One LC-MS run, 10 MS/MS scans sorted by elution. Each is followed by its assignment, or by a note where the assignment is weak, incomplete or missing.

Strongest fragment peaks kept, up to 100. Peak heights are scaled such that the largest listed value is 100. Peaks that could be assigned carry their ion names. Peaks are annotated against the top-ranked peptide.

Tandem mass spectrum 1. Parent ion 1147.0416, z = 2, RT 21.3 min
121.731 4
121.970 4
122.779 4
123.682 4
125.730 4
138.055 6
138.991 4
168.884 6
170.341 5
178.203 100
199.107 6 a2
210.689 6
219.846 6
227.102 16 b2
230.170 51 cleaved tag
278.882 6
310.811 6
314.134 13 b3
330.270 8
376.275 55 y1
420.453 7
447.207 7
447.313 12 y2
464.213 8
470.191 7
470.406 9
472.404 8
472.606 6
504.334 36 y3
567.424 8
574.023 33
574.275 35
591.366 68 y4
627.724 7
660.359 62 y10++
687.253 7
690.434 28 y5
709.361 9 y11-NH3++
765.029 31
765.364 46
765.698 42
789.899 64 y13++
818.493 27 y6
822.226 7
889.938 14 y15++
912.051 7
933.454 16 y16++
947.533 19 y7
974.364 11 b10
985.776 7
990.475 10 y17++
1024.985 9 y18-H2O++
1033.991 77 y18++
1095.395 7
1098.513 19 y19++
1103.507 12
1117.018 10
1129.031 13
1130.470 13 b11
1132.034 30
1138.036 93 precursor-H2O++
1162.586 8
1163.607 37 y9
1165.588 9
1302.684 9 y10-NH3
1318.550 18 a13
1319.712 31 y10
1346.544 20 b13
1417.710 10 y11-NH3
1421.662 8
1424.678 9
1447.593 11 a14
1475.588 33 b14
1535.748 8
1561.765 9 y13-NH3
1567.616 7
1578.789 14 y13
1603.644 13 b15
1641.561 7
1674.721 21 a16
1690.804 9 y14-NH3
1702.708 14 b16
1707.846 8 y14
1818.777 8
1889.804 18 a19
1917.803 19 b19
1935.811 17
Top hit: PESNSAEGSDRSEEQVSGAK(tmt)
Match confidence: almost certain
Explained intensity: 63%
Bond coverage: 16 of 19

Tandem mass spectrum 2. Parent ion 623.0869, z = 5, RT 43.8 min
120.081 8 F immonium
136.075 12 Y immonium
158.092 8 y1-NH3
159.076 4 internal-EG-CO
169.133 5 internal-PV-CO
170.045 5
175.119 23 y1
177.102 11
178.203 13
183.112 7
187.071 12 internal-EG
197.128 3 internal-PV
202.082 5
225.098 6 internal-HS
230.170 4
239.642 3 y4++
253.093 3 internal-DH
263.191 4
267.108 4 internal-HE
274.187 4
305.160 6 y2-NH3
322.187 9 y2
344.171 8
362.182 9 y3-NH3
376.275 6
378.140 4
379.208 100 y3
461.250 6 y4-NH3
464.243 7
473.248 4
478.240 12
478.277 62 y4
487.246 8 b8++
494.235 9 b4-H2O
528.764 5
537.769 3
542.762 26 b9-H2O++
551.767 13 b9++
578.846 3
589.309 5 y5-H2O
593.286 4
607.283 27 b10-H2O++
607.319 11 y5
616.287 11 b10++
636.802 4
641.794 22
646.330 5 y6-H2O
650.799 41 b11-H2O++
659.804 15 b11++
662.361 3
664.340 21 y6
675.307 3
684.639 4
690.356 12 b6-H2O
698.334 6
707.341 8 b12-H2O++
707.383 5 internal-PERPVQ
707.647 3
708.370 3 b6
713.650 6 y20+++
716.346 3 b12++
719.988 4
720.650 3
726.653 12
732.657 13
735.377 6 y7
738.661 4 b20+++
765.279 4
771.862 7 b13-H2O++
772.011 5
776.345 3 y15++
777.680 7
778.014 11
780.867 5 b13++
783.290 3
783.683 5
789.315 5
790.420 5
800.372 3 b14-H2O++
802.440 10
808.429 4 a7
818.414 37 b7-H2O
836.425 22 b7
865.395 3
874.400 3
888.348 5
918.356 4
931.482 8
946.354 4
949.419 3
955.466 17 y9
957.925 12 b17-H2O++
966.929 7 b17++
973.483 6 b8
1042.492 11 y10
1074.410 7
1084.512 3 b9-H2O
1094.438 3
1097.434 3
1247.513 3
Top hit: EPERPVQHEESIEGEADHSGYAGEVGFR
Match confidence: almost certain
Explained intensity: 70%
Bond coverage: 19 of 27
Taxon: Mus musculus

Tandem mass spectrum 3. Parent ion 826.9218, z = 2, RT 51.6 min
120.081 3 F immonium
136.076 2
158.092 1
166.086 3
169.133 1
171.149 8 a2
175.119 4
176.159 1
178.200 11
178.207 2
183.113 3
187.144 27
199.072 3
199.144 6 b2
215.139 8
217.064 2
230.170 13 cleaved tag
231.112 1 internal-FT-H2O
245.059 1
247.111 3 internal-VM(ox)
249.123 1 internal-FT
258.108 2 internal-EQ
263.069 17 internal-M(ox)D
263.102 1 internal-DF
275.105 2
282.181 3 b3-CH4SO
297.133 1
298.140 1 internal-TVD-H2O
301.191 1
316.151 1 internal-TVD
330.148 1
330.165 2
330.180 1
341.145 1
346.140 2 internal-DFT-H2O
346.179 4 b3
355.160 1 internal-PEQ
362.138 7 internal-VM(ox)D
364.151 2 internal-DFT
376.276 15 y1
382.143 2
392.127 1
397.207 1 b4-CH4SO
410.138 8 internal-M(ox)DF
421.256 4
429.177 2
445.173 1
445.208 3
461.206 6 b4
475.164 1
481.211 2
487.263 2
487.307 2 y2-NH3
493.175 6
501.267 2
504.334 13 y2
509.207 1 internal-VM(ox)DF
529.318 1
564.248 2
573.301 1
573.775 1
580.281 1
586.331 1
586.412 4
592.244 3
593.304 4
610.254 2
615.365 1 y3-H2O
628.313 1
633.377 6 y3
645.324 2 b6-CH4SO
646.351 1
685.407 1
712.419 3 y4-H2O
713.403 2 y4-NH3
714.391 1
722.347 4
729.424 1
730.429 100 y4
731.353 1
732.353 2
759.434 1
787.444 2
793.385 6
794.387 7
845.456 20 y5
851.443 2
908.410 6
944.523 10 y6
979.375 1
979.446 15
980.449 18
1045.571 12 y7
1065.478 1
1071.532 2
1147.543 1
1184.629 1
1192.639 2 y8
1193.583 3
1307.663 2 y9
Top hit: VVM(ox)DFTVDPEQK(tmt)
Match confidence: almost certain
Explained intensity: 58%
Bond coverage: 10 of 11
Taxon: Mus musculus

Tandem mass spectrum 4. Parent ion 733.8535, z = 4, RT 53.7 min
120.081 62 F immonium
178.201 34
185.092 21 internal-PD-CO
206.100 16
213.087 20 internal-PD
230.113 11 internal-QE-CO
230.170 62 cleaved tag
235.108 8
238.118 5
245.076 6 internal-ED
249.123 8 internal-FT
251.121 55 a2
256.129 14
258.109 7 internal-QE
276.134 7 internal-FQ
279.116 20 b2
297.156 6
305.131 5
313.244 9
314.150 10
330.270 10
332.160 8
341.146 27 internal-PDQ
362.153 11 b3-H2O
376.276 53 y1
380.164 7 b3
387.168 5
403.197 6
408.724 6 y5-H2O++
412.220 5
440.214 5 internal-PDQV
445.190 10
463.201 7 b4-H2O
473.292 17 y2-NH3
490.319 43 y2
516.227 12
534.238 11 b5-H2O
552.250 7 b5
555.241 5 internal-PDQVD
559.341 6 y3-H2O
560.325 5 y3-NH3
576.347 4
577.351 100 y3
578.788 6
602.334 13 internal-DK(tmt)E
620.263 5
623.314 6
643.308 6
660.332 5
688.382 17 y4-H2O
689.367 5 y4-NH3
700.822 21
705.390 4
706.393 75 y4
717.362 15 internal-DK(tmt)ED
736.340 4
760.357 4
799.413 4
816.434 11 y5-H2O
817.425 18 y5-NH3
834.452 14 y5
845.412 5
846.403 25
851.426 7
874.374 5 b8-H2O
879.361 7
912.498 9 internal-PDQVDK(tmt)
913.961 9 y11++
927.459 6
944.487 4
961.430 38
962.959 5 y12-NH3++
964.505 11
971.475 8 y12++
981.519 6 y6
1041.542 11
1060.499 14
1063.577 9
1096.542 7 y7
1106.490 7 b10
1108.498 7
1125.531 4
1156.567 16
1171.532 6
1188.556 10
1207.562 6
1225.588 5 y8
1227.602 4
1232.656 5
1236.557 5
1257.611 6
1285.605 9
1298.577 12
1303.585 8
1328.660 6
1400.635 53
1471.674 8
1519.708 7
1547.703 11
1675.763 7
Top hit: MFTTAPDQVDK(tmt)EDEDFQESNK(tmt)
Match confidence: almost certain
Explained intensity: 59%
Bond coverage: 13 of 20
Taxon: Mus musculus

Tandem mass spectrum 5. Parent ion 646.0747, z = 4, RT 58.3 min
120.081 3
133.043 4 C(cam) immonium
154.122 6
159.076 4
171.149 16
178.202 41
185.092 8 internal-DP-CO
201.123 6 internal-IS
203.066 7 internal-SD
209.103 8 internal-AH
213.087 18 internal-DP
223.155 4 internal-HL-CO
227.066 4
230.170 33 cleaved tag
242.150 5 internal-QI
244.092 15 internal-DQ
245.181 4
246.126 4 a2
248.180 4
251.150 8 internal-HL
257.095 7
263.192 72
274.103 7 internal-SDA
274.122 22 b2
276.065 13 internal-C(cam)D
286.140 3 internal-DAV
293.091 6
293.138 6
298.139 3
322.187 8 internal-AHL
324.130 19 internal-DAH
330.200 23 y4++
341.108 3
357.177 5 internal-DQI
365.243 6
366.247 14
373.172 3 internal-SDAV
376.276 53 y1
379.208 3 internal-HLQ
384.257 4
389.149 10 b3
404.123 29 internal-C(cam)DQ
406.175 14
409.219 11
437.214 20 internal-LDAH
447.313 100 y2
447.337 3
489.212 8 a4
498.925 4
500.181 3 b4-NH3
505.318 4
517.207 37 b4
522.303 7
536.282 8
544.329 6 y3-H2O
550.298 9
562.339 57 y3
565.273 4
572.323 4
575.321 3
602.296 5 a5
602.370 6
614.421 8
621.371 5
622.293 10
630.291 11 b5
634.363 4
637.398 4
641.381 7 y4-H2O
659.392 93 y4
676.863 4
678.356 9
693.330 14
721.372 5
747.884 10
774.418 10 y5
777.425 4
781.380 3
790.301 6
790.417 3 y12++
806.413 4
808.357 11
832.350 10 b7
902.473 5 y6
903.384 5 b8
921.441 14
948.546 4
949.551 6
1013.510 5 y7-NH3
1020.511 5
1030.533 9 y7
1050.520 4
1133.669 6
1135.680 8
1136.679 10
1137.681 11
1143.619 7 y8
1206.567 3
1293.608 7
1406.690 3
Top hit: IC(cam)DQISDAVLDAHLQQDPDAK(tmt)
Match confidence: almost certain
Explained intensity: 61%
Bond coverage: 15 of 20
Taxon: Mus musculus

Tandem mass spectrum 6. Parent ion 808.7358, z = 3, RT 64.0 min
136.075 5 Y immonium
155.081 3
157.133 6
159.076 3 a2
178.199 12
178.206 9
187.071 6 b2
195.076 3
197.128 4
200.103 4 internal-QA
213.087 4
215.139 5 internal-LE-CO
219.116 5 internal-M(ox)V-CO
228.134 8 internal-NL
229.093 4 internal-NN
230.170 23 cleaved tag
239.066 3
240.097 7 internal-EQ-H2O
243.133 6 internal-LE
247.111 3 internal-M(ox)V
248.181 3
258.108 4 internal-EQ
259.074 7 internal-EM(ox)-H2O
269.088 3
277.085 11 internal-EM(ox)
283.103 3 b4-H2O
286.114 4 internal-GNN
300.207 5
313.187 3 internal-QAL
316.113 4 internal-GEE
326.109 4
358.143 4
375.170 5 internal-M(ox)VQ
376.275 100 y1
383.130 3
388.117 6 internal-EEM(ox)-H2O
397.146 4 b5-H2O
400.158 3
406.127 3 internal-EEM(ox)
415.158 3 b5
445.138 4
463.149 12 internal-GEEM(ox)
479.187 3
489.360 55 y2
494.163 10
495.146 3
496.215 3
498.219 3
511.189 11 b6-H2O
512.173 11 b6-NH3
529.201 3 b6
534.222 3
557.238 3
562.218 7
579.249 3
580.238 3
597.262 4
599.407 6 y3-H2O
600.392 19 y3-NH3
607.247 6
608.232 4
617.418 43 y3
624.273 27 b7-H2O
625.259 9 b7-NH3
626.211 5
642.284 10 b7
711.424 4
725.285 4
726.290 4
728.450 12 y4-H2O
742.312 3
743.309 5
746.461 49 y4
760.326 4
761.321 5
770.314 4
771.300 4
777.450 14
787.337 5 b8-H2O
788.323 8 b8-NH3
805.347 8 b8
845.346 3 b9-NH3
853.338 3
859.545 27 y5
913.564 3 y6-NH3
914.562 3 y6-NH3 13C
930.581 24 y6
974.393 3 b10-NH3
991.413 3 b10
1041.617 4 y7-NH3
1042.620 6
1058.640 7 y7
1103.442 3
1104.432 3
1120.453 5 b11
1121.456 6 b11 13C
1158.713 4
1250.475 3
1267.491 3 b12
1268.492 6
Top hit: EGGGNNLYGEEM(ox)VQALEQLK(tmt)
Match confidence: almost certain
Explained intensity: 74%
Bond coverage: 15 of 19

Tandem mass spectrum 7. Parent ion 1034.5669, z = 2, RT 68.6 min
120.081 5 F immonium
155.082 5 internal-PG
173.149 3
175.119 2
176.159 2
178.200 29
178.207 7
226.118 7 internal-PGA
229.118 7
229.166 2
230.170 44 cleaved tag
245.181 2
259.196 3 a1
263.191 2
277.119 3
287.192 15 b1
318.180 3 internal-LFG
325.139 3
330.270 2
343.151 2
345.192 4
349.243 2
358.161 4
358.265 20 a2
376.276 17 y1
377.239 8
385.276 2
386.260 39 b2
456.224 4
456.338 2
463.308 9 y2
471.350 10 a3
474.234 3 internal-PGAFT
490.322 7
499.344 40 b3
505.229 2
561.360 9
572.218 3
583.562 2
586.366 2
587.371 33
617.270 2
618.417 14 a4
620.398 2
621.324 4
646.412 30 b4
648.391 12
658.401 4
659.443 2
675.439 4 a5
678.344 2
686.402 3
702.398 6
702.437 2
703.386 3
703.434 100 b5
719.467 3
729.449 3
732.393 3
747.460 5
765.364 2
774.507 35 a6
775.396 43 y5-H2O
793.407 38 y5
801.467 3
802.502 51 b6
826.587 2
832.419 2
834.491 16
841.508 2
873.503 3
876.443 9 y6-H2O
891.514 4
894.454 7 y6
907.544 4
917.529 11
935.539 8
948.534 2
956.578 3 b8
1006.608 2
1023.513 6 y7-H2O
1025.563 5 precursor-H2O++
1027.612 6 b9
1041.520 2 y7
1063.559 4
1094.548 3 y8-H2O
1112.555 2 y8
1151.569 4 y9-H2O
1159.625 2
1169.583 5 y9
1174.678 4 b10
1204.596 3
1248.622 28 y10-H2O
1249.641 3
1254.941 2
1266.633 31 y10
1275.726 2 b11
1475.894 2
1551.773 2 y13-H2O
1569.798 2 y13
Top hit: (tmt)-GVLFGVPGAFTP(ox)GC(cam)SK(tmt)
Match confidence: more likely than not

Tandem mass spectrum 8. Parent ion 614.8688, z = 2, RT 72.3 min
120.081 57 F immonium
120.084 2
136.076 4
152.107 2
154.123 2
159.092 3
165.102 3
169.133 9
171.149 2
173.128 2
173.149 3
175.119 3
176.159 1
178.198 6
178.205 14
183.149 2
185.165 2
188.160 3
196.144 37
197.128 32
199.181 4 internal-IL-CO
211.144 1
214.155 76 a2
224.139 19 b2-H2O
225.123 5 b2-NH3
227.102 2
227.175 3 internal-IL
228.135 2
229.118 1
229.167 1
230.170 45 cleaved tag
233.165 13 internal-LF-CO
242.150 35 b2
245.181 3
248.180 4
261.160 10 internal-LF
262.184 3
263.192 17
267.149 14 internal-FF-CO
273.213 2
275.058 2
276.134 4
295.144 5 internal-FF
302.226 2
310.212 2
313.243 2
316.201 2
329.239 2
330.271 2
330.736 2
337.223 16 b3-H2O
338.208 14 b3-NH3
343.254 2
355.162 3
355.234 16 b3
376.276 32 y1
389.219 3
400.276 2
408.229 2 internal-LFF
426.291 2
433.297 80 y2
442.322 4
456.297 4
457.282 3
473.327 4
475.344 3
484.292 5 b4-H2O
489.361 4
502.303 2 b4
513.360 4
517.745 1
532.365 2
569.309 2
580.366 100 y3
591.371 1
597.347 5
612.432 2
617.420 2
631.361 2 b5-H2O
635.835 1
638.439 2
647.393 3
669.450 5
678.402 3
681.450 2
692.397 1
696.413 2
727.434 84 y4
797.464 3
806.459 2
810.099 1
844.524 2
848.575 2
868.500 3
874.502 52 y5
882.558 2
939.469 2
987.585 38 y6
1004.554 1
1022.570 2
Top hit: QILFFFGK(tmt)
Match confidence: almost certain
Explained intensity: 72%
Bond coverage: 6 of 7
Taxon: Mus musculus

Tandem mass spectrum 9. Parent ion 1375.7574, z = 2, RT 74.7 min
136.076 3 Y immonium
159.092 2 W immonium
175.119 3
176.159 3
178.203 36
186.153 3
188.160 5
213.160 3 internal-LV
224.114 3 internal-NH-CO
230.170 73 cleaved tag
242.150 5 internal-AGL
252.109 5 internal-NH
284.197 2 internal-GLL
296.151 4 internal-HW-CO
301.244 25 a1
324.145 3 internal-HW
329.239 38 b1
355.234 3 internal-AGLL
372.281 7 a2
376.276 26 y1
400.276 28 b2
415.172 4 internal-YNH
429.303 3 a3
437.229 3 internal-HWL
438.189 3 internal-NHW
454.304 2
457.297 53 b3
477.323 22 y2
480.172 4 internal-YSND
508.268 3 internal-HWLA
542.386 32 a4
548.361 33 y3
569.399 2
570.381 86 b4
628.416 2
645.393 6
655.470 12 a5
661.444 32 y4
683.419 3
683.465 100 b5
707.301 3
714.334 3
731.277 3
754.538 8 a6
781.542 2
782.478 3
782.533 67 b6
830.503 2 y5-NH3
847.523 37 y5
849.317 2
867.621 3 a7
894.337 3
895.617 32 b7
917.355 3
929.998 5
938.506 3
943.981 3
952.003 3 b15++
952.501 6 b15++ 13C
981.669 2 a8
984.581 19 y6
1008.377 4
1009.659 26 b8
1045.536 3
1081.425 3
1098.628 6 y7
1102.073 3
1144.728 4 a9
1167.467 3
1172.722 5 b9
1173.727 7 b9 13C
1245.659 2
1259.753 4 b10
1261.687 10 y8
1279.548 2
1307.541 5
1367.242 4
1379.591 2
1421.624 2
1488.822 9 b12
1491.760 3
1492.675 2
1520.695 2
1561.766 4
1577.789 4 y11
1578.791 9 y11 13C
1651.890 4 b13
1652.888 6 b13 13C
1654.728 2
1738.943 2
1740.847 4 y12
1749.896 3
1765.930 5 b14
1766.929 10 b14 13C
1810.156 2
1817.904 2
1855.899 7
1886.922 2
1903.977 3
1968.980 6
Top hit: (tmt)-VAGLLVLNYSNDYNHWLATK(tmt) with an M+1 precursor
Match confidence: highly likely
Explained intensity: 84%
Bond coverage: 18 of 19
Taxon: Mus musculus

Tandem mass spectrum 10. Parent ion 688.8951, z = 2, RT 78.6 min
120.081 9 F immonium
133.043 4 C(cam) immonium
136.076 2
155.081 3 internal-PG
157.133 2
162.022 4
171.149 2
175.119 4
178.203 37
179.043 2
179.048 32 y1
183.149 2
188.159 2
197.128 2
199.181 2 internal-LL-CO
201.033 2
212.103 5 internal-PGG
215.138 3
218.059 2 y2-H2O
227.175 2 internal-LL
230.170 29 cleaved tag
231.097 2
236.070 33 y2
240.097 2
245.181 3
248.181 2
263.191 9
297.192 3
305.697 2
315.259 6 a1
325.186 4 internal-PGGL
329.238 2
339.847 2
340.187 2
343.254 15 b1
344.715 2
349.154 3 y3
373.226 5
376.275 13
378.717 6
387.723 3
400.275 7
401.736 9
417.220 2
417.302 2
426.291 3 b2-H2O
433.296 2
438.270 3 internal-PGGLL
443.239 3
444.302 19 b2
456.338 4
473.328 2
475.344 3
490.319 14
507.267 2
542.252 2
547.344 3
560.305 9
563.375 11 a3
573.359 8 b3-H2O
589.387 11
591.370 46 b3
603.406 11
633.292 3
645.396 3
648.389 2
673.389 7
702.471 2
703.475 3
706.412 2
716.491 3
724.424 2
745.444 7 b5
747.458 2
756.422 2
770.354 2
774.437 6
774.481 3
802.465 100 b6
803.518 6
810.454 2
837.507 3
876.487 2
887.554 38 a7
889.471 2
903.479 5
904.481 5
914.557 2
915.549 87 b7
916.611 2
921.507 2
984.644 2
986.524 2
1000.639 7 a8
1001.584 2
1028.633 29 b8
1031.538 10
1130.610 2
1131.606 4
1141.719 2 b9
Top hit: (tmt)-LTFPGGLLIGC(cam)
Match confidence: almost certain
Explained intensity: 63%
Bond coverage: 9 of 10
Taxon: Mus musculus

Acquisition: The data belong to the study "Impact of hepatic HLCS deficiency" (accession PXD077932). Derived from Mus musculus. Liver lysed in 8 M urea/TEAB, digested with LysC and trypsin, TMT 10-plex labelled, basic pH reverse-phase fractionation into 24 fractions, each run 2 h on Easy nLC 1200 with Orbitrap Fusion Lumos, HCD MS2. Recorded for this sample: run type: fraction series; material: liver; genotype: Hlcs floxed; time: 24 h fasted; tmt mix: eGFP-injected control and iCre-injected Hlcs liver knockout; fraction: 24. Enzyme used for proteolysis: trypsin. Spectra from Orbitrap Fusion Lumos, fragmentation method HCD.